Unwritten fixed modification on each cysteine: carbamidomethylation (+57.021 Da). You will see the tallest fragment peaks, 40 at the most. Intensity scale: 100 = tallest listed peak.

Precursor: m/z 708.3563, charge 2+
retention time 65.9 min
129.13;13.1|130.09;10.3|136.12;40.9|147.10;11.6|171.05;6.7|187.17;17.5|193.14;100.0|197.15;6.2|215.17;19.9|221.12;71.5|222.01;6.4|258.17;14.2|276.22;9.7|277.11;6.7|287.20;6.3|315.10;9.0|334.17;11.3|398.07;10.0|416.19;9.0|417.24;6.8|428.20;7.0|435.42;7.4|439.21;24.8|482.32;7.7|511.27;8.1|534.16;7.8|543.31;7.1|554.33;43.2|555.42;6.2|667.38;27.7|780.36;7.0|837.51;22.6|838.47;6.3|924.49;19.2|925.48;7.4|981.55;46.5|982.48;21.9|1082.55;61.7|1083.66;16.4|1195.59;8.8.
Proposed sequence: GYLTGSGLIDYEK - 0.99
Theoretical neutral mass: 1414.6980 Da
Share of listed intensity explained: 81%
Bonds covered: 11 of 12
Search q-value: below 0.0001
Protein's organism: Mycolicibacterium smegmatis
Observed mass: 1414.698 Da
Residues the ladder does not order: G1-Y2
Assignments:
- y1-H2O, 129.13
- Y immonium, 136.12
- y1, 147.10
- a2, 193.14
- b2, 221.12
- y2-H2O, 258.17
- y2, 276.22
- b3, 334.17
- b4, 435.42
- y3, 439.21
- y9-H2O(2+), 482.32
- y4, 554.33
- y4 isotope, 555.42
- y5, 667.38
- y6, 780.36
- y7, 837.51
- y7 isotope, 838.47
- y8, 924.49
- y8 isotope, 925.48
- y9, 981.55
- y9 isotope, 982.48
- y10, 1082.55
- y10 isotope, 1083.66
- y11, 1195.59

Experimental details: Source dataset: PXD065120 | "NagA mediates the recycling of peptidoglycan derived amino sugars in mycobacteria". The sample was obtained from Mycolicibacterium smegmatis. The protease here was trypsin. Measurements were performed with Orbitrap Fusion as the instrument. Low-resolution MS/MS; allow 0.5 m/z on fragment masses.